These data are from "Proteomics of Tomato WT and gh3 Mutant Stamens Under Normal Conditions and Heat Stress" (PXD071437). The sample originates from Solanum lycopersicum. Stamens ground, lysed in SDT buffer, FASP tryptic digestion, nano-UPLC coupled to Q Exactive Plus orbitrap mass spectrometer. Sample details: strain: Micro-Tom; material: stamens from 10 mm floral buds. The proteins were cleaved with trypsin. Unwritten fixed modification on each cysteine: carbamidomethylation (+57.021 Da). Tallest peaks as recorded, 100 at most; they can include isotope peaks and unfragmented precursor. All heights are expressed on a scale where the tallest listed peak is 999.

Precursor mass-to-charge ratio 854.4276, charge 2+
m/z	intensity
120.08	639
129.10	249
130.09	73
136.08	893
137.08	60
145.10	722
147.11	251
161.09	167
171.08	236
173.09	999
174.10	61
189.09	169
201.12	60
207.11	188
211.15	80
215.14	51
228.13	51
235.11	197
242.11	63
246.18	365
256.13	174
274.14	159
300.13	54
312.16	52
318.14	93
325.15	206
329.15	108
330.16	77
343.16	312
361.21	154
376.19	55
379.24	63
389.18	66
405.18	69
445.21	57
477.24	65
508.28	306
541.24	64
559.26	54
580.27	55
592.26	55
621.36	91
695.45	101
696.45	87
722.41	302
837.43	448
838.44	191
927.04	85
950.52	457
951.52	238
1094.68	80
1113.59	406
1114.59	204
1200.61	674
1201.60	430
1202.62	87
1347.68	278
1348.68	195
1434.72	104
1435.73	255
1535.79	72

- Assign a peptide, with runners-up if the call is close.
  TATSFSYLDTLFDVK [99%]

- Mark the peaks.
  y1 = 147.11 | y2 = 246.18 | y3 = 361.21 | y4 = 508.28 | y5 = 621.36 | y6 = 722.41 | y7 = 837.43 | y8 = 950.52 | y9 = 1113.59 | y10 = 1200.61 | y11 = 1347.68 | y12 = 1434.72 | y13 = 1535.79 | b2 = 173.09 | b3 = 274.14 | y1-H2O = 129.10 | y1-NH3 = 130.09 | b3-H2O = 256.13 | b4-H2O = 343.16 | a2 = 145.10 | int. TS-CO = 161.09 | int. TS-H2O = 171.08 | int. TS = 189.09 | int. SF-CO = 207.11 | int. TL = 215.14 | int. SF = 235.11 | int. LDT-H2O = 312.16 | int. LDT = 330.16 | int. LFD = 376.19 | int. DTLF = 477.24 | immonium F = 120.08 | immonium Y = 136.08 | immonium Y M+1 = 137.08 | b2 M+1 = 174.10 | y7 M+1 = 838.44 | y8 M+1 = 951.52 | y9 M+1 = 1114.59 | y10 M+1 = 1201.60 | y11 M+1 = 1348.68

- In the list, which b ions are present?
  b2 and b3.

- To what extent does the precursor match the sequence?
  The theoretical value, m/z 854.4274, yields a relative error of +0.2 ppm.

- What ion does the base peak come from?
  That peak, m/z 173.09, is b2: the first 2 residues (TA), charge 1+.